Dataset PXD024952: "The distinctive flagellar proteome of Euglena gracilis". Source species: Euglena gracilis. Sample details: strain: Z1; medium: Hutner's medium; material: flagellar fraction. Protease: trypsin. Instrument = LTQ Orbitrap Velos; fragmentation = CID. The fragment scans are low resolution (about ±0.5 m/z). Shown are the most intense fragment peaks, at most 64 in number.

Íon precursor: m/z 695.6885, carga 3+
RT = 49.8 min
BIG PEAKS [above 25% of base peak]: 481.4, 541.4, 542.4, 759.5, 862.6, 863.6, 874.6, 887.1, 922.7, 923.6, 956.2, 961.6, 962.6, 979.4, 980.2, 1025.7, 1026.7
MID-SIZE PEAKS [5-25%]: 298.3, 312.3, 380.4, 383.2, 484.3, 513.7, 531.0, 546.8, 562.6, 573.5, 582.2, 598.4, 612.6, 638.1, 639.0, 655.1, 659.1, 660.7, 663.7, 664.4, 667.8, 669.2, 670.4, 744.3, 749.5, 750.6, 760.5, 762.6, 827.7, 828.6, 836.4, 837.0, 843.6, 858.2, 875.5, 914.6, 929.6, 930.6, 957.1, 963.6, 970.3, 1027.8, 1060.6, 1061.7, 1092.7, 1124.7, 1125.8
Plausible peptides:
1. KLASYADLYVSDAFGTAHR: high
Intensity explained: 65%
Backbone bonds with an ion: 14 of 18
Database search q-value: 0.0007
Precursor neutral mass: 2084.044 Da
Fragment ions:
- 312.3: y(2) +HR
- 383.2: y(3) +A
- 484.3: y(4) +T
- 541.4: y(5) +G
- 759.5: y(7) +AF
- 380.4: y(7)^2+
- 874.6: y(8) +D
- 961.6: y(9) +S
- 481.4: y(9)^2+
- 1060.6: y(10) +V
- 531.0: y(10)^2+
- 612.6: y(11)^2+ +Y
- 669.2: y(12)^2+ +L
- 887.1: y(16)^2+
- 922.7: y(17)^2+ +A
- 979.4: y(18)^2+ +L
- 749.5: b(7)
- 862.6: b(8) +L
- 1025.7: b(9) +Y
- 513.7: b(9)^2+
- 1124.7: b(10) +V
- 956.2: b(18)^2+
- 655.1: b(12)-H2O^2+
- 542.4: y(5) isotope
- 760.5: y(7) isotope
- 875.5: y(8) isotope
- 962.6: y(9) isotope
- 1026.7: b(9) isotope
- 1061.7: y(10) isotope
- 1125.8: b(10) isotope